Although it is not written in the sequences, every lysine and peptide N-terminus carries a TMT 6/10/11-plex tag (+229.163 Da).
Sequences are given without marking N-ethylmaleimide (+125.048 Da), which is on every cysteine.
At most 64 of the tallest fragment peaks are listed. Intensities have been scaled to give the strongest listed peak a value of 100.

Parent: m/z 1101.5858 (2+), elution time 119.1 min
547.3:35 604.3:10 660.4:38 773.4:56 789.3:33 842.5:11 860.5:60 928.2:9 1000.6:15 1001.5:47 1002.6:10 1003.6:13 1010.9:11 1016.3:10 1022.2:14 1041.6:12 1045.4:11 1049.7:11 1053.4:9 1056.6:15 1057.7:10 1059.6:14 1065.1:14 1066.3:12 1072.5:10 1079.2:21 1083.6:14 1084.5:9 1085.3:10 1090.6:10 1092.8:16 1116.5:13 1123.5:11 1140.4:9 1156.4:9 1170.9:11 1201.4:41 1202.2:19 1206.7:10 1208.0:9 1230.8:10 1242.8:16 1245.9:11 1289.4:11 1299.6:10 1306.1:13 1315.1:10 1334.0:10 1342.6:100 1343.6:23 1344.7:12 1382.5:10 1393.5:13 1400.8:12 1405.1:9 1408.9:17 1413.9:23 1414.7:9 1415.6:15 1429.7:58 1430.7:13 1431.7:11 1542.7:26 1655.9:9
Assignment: GMELLSPEDLVNACK
Conf.: near certain
Also possible: none found
Modifications: only the fixed ones | Chemical formula: C90[13C]8H162N20[15N]2O30S2 | Error: +4.2 ppm | Matched intensity: 56% | Cleavages seen: 8 of 14 | Organism: Mus musculus | Precursor neutral mass: 2201.157 Da
Fragment ions: b3 (547.3) | y2 (604.3) | b4 (660.4) | b5 (773.4) | y4 (789.3) | b6-H2O (842.5) | b6 (860.5) | y6 (1001.5) | y6 M+1 (1002.6) | parent-H2O++ (1092.8) | y7 (1116.5) | b9 (1201.4) | b9 M+1 (1202.2) | y9 (1342.6) | y9 M+1 (1343.6) | b11 (1413.9) | b11 M+1 (1414.7) | y10 (1429.7) | y10 M+1 (1430.7) | y11 (1542.7) | y12 (1655.9)

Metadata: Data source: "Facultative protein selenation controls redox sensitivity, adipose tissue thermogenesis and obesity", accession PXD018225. Organism of origin: Mus musculus. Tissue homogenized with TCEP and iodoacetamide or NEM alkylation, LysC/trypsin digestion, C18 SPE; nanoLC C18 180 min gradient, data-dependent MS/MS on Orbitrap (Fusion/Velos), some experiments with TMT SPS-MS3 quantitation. The proteins were cleaved with trypsin. The spectra come from LTQ Orbitrap Velos, and fragmentation was by CID. Fragments were measured at unit resolution, so match them within 0.5 m/z.